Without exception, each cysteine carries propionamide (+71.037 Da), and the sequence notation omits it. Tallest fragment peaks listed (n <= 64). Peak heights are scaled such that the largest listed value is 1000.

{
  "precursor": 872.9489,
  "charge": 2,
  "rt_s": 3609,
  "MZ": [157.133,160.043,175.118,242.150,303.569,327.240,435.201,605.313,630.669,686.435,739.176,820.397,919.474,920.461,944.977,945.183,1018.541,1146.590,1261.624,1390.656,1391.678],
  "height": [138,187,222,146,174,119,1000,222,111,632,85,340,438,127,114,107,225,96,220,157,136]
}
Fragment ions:
* 175.118 = y1 +R
* 435.201 = y3 +P(ox)M(ox)
* 605.313 = y5 +GI
* 820.397 = y7 +SQ
* 919.474 = y8 +V
* 1018.541 = y9 +V
* 1146.590 = y10 +Q
* 1261.624 = y11 +D
* 1390.656 = y12 +E
* 242.150 = b3 +AIG
* 157.133 = a2
Sequences that fit: {"AIGLEDQVVSQGIP(ox)M(ox)R": "good"}
Elemental formula: C73H125N21O26S
Calculated monoisotopic mass: 1743.8825 Da
Mass error: +0.4 ppm
Explained intensity: 64%
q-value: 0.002
Source protein: Kynurenine 3-monooxygenase (KMO, A0A3Q1M294)
Position in protein: 68-83
Taxon: Bos taurus
Precursor neutral mass: 1743.883 Da

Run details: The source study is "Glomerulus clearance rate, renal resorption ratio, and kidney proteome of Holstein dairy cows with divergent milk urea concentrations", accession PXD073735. The sample was obtained from Bos taurus. Sample conditions: strain: German Holstein; material: kidney cortex and medulla; medium: total mixed ration, 15% crude protein. Proteins were subjected to digestion with trypsin. The measurements were made on Q Exactive HF.